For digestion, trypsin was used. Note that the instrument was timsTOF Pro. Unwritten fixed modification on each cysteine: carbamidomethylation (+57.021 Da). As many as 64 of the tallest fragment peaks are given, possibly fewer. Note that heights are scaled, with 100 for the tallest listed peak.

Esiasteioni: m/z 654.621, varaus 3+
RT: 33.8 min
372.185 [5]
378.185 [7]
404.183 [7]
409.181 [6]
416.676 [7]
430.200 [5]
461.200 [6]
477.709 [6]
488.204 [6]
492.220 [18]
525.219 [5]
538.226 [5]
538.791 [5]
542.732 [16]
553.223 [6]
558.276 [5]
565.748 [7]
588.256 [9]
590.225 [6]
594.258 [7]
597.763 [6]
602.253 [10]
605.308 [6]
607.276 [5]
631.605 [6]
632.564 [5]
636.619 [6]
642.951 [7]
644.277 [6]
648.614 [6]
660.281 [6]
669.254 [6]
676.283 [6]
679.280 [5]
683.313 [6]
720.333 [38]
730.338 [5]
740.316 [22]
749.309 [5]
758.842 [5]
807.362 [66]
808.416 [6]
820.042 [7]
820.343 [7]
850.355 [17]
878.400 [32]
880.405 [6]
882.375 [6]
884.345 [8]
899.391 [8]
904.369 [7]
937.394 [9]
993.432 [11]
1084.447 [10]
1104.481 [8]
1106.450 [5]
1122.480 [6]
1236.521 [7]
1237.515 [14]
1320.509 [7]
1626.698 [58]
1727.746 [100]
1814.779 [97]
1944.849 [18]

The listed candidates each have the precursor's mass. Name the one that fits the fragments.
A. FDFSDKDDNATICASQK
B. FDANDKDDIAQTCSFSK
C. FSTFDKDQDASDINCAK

C

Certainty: 0.99
Annotation:
* 372.19 = internal KDQ
* 378.19 = y3
* 404.18 = y7 2+
* 492.22 = y4
* 542.73 = b9 2+
* 605.31 = y5
* 648.61 = precursor-H2O 3+
* 679.28 = b12 2+
* 720.33 = y6
* 740.32 = y13 2+
* 807.36 = y7
* 878.40 = y8
* 899.39 = y16-NH3 2+
* 993.43 = y9
* 1084.45 = b9
* 1104.48 = y10-NH3
* 1236.52 = y11
* 1626.70 = y14
* 1727.75 = y15
* 1814.78 = y16